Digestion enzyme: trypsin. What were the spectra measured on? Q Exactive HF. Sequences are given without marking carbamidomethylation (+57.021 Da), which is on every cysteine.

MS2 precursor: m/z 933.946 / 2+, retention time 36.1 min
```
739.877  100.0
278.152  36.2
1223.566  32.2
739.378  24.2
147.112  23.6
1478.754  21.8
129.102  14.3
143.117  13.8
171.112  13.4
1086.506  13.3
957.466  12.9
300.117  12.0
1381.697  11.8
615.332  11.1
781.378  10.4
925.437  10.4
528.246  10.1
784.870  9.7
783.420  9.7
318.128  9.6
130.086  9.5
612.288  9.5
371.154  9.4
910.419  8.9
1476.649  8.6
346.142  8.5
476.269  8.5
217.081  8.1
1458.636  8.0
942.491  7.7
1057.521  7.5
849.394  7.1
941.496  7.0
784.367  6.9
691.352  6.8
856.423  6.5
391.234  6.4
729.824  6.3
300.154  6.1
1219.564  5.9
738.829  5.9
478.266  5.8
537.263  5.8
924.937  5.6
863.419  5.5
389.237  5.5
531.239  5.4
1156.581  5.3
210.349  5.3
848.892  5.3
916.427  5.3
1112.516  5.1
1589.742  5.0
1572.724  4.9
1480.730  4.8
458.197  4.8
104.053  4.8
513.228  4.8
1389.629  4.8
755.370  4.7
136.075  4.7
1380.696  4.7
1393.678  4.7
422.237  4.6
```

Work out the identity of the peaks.
m/z 104.053: immonium M
m/z 129.102: y1-H2O
m/z 130.086: y1-NH3
m/z 136.075: immonium Y
m/z 143.117: a2
m/z 147.112: y1
m/z 171.112: b2
m/z 217.081: int ES
m/z 278.152: y2
m/z 300.154: b3
m/z 391.234: y3
m/z 478.266: y4
m/z 513.228: b6-H2O
m/z 531.239: b6
m/z 612.288: y10++
m/z 729.824: b14-H2O++
m/z 738.829: b14++
m/z 755.370: y6
m/z 781.378: b8
m/z 784.367: y14++
m/z 784.870: y14++ 13C
m/z 848.892: y15++
m/z 849.394: y15++ 13C
m/z 856.423: y7
m/z 910.419: b9
m/z 924.937: p-H2O++
m/z 925.437: p-NH3++
m/z 957.466: y8
m/z 1086.506: y9
m/z 1112.516: b11
m/z 1223.566: y10
m/z 1389.629: b13
m/z 1393.678: y12
m/z 1458.636: b14-H2O
m/z 1476.649: b14
m/z 1572.724: b15-NH3
m/z 1589.742: b15

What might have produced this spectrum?
  GLESSGIHETTYNSIMK: 99%

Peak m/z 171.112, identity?
The ion observed at m/z 171.112 is b2. It represents the first 2 residues (GL), charge 1+.